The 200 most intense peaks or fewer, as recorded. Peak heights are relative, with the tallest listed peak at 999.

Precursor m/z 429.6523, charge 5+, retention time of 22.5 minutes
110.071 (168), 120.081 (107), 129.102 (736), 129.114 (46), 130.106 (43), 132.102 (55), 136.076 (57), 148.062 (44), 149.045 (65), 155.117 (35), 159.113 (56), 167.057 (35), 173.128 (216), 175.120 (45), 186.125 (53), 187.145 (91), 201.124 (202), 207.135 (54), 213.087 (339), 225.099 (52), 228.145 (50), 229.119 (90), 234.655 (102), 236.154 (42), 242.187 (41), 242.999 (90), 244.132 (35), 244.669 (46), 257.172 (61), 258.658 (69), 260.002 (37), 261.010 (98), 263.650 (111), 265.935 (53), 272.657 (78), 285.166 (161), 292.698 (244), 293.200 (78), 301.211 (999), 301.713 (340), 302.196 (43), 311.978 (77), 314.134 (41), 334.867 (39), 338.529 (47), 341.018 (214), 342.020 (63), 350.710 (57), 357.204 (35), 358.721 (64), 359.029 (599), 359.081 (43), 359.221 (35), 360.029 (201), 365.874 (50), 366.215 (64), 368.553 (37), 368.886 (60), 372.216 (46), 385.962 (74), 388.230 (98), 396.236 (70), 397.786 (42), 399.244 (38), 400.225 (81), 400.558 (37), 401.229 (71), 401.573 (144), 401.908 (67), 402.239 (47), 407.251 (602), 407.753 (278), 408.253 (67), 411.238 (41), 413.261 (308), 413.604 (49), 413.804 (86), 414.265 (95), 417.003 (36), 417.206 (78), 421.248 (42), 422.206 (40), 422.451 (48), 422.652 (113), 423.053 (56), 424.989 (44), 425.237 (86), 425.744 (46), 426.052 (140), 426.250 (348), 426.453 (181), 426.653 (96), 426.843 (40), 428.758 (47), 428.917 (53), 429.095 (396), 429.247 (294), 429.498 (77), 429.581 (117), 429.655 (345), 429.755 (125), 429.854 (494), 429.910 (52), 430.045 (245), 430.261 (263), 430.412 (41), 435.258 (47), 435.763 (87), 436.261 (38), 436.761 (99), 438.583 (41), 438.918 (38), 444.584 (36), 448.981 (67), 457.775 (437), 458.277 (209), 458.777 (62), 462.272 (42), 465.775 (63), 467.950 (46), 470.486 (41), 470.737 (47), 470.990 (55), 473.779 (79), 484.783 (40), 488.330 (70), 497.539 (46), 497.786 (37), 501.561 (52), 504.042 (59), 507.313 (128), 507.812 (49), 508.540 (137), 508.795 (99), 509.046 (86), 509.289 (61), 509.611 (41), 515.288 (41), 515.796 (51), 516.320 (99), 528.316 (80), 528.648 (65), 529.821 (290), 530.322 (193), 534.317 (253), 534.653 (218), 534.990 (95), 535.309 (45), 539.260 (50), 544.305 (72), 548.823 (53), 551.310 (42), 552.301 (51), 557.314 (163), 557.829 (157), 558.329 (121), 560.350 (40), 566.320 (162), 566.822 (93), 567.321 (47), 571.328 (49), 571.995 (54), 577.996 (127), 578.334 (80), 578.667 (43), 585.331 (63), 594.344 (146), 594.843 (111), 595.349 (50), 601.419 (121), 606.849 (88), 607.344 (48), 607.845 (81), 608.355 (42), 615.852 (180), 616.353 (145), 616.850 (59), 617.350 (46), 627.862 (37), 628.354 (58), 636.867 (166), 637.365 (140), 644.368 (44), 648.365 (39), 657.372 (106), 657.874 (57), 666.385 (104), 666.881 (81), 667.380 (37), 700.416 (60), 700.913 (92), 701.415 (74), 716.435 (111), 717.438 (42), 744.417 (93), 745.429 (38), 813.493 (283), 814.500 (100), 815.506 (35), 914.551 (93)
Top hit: RAGKMSLKGTTVTPDKRKGL
Confidence in the match: 0.99
Lower-ranked matches: none
PTMs: none; Elemental formula: C91H166N30O27S; Calculated mass: 2143.2259 Da; Mass error: -0.4 ppm; Bond coverage: 15 of 19; Protein: Proteasomal ubiquitin receptor ADRM1 (ADRM1, Q16186); Location: 27-46; Neutral mass: 2143.225 Da
What each peak is: 132.102 y1, 159.113 y3(2+), 601.419 y5, 301.211 y5(2+), 716.435 y6, 358.721 y6(2+), 813.493 y7, 407.251 y7(2+), 914.551 y8, 457.775 y8(2+), 507.313 y9(2+), 557.829 y10(2+), 608.355 y11(2+), 636.867 y12(2+), 700.913 y13(2+), 534.317 y15(3+), 577.996 y16(3+), 228.145 b2, 285.166 b3, 413.261 b4, 207.135 b4(2+), 544.305 b5, 272.657 b5(2+), 744.417 b7, 436.761 b8(2+), 515.796 b10(2+), 566.320 b11(2+), 615.852 b12(2+), 666.385 b13(2+), 444.584 b13(3+), 515.288 b15(3+), 292.698 y5-NH3(2+), 548.823 y10-H2O(2+), 627.862 y12-H2O(2+), 628.354 y12-NH3(2+), 396.236 b4-NH3, 263.650 b5-H2O(2+), 557.314 b11-H2O(2+), 606.849 b12-H2O(2+), 607.344 b12-NH3(2+), 657.372 b13-H2O(2+), 129.114 a1, 257.172 a3, 426.052 p-H2O(5+), 426.250 p-NH3(5+), 429.655 p(5+), 173.128 SL-CO internal, 186.125 GK internal, 201.124 SL internal, 213.087 PD internal, 242.187 LK internal, 314.134 TPD internal, 293.200 y5-NH3(2+) M+1, 301.713 y5(2+) M+1, 359.221 y6(2+) M+1, 407.753 y7(2+) M+1, 408.253 y7(2+) M+2, 414.265 b4 M+1, 426.453 p-NH3(5+) M+1, 426.653 p-NH3(5+) M+2, 429.854 p(5+) M+1, 458.277 y8(2+) M+1, 458.777 y8(2+) M+2, 507.812 y9(2+) M+1, 534.653 y15(3+) M+1, 534.990 y15(3+) M+2, 558.329 y10(2+) M+1, 566.822 b11(2+) M+1, 567.321 b11(2+) M+2, 578.334 y16(3+) M+1, 578.667 y16(3+) M+2, 616.353 b12(2+) M+1, 616.850 b12(2+) M+2, 617.350 b12(2+) M+3, 637.365 y12(2+) M+1, 657.874 b13-H2O(2+) M+1, 666.881 b13(2+) M+1, 667.380 b13(2+) M+2, 701.415 y13(2+) M+1, 717.438 y6 M+1, 814.500 y7 M+1, 815.506 y7 M+2

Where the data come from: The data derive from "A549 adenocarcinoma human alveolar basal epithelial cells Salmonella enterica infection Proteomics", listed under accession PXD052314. Organisms in this study: Escherichia coli and Homo sapiens. The study asks whether proteasome-derived peptides act as antimicrobial defense peptides and how proteasome composition changes during bacterial infection. A549 lung epithelial cells were infected with Salmonella enterica for 1 or 4 hours in triplicate and analysed by whole-cell shotgun proteomics, peptidomics of proteasome-derived peptides (MAPP) and proteasome pull-down proteomics. Sample conditions: strain: A549; material: cells. A protease was not used on the sample before the peptides were measured. Which instrument and fragmentation? Orbitrap Exploris 480 and HCD.